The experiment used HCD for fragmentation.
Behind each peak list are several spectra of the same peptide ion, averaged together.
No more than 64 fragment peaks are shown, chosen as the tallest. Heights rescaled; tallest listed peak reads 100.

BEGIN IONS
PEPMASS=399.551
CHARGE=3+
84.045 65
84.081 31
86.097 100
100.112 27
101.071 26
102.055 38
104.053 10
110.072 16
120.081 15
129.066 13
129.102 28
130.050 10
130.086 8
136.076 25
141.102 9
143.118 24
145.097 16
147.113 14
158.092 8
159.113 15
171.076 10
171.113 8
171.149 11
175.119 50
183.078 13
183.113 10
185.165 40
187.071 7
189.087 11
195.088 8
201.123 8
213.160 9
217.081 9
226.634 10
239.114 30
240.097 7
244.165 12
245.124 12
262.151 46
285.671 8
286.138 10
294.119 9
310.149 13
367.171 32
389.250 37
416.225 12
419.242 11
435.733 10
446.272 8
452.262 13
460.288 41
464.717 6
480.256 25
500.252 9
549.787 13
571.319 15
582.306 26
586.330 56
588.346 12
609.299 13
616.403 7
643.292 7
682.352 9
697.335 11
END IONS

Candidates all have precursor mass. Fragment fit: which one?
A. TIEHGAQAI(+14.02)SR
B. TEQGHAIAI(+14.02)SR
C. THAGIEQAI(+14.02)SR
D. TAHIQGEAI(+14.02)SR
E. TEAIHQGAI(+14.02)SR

The peptide is THAGIEQAI(+14.02)SR (C). Totals of matched b and y ions: 6 for A, 4 for B, 10 for C, 5 for D and 4 for E.

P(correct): 99%
Annotated peaks:
- 84.045: immonium E-H2O
- 86.097: immonium L/I
- 101.071: immonium Q
- 102.055: immonium E
- 110.072: immonium H
- 158.092: y1-NH3
- 175.119: y1
- 239.114: b2
- 245.124: y2-NH3
- 262.151: y2
- 285.671: y5-H2O 2+
- 310.149: b3
- 367.171: b4
- 389.250: y3
- 435.733: y8-NH3 2+
- 452.262: a5
- 460.288: y4
- 480.256: b5
- 571.319: y5-NH3
- 588.346: y5
- 609.299: b6